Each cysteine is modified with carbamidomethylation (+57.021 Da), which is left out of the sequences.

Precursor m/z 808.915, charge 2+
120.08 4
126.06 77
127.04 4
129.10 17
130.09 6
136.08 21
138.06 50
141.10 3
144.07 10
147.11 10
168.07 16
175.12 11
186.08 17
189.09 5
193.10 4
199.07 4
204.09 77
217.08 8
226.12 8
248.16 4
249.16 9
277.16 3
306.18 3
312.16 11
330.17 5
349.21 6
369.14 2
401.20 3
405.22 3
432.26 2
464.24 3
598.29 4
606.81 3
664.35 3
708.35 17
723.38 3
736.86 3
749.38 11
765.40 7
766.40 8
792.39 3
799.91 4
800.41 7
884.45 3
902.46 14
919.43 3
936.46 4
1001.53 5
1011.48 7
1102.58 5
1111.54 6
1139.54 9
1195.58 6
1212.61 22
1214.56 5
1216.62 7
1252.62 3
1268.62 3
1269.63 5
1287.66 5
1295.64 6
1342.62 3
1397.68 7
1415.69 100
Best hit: DTLANTVHTTVDTTK 99%
Chemical formula: C67H113N19O27 | Theoretical neutral mass: 1615.8053 Da | Bonds covered: 12 of 14 | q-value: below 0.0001 | Neutral mass: 1615.815 Da | Order not shown by the fragments: D1-T2, T10-V11
Ion assignments:
* 129.10 = y1-H2O
* 130.09 = y1-NH3
* 147.11 = y1
* 189.09 = a2
* 199.07 = b2-H2O
* 217.08 = b2
* 248.16 = y2
* 312.16 = b3-H2O
* 330.17 = b3
* 349.21 = y3
* 401.20 = b4
* 464.24 = y4
* 598.29 = b6-H2O
* 664.35 = y6
* 765.40 = y7
* 799.91 = parent-H2O++
* 800.41 = parent-H2O++ 13C
* 884.45 = y8-H2O
* 902.46 = y8
* 1001.53 = y9
* 1102.58 = y10
* 1216.62 = y11
* 1268.62 = b12
* 1287.66 = y12

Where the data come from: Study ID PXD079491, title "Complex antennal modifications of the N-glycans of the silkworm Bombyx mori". In terms of species, the sample is from Bombyx mori. The sample: extract: HILIC glycopeptide enrichment, trypsin in-solution digest. Cleavage enzyme: trypsin. Recorded with HCD fragmentation (instrument: Q Exactive HF).